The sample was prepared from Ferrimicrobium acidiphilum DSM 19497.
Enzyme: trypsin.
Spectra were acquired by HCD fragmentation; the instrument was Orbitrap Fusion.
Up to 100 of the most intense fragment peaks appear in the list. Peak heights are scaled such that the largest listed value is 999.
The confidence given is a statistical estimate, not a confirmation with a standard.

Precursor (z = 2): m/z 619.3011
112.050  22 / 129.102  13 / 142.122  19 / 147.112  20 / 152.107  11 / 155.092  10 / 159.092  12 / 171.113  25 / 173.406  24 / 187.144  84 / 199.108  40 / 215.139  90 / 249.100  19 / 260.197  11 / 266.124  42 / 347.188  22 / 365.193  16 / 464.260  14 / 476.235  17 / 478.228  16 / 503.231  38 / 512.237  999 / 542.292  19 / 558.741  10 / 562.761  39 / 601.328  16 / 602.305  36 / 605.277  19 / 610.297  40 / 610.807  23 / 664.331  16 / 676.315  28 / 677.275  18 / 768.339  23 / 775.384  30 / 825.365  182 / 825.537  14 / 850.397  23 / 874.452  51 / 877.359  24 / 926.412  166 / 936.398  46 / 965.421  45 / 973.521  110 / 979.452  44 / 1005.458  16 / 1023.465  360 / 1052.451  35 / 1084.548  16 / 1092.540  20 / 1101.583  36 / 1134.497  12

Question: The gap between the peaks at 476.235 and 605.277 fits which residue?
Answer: The interval measures 129.042 and matches glutamate (E), residue mass 129.043.

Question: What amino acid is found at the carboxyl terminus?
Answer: Lysine, written K.

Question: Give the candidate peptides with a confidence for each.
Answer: LTPTGYEEAEK
Reliability: high, 99%

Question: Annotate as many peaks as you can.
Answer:
- 129.102: y1-H2O
- 147.112: y1
- 171.113: internal-TP-CO
- 187.144: a2
- 199.108: internal-TP
- 215.139: b2
- 347.188: y3
- 476.235: y4
- 503.231: y9-H2O++
- 512.237: y9++
- 562.761: y10++
- 605.277: y5
- 610.297: precursor-H2O++
- 677.275: internal-PTGYEE
- 768.339: y6
- 825.365: y7
- 926.412: y8
- 1005.458: y9-H2O
- 1023.465: y9

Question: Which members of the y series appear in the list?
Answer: y1, y3, y4, y5, y6, y7, y8, y9 and y10.